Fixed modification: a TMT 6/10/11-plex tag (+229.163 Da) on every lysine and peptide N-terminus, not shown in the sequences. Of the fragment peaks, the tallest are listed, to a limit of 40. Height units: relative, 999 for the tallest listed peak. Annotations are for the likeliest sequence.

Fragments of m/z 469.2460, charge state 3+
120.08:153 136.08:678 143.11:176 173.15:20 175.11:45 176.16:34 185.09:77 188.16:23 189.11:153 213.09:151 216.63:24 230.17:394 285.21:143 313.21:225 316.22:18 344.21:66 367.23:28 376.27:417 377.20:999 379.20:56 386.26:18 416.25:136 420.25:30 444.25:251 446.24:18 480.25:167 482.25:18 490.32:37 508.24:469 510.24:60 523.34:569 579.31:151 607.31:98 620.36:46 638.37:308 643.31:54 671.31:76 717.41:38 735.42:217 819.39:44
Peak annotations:
y1	376.27
y2	523.34
y3	638.37
y4	735.42
b1	377.20
b2	508.24
b3	671.31
y3-H2O	620.36
y4-H2O	717.41
b2-CH4SO	444.25
b3-CH4SO	607.31
b5-CH4SO	819.39
a2	480.25
a3	643.31
PD-CO internal	185.09
PD internal	213.09
imm F	120.08
imm Y	136.08
cleaved tag	230.17
Best match: M(+15.99)MYPDFK
Confidence: 0.99
Modified residues: oxidation on M1; Error: -1.8 ppm; Intensity explained: 78%; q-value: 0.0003

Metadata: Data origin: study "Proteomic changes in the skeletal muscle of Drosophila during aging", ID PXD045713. The sample derives from Drosophila melanogaster. The sample: run type: fraction series; strain: w1118; material: thorax (skeletal muscle), male; mixed conditions: age 1 week and 8 weeks; fraction: 4. Proteolysis was carried out with trypsin. Instrument and fragmentation method: Orbitrap Fusion, HCD.